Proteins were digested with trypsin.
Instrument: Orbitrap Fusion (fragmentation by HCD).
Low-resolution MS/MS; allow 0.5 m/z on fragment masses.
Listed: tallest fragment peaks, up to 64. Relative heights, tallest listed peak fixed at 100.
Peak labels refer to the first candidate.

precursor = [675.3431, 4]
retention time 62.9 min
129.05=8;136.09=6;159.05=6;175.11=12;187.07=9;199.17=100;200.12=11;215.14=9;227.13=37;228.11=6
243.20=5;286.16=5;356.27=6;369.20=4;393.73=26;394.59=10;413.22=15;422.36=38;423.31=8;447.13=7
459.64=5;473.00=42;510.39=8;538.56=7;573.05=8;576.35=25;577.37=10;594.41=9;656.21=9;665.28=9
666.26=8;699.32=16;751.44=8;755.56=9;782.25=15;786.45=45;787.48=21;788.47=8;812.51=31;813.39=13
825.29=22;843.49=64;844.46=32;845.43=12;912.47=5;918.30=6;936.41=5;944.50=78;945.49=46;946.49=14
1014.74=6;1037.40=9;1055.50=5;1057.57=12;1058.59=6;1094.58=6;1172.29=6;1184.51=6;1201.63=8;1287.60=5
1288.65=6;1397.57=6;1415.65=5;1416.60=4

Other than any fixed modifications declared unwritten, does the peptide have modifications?
Modifications to report: none.

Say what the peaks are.
y1: 175.11
y4: 576.35
y6: 786.45
y6++: 393.73
y7: 843.49
y7++: 422.36
y8: 944.50
y8++: 473.00
y9: 1057.57
y11: 1201.63
y12: 1288.65
y15++: 812.51
y18++: 1014.74
y21++: 1172.29
b2: 227.13
b3: 356.27
b9++: 538.56
y11-NH3: 1184.51
a2: 199.17
y3 or b4: 413.22
immonium Y: 136.09
y4 isotope: 577.37
y6 isotope: 787.48
y7 isotope: 844.46
y8 isotope: 945.49

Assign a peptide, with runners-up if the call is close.
* LLEGEETRFSTFSGSITGPLYTHR, confident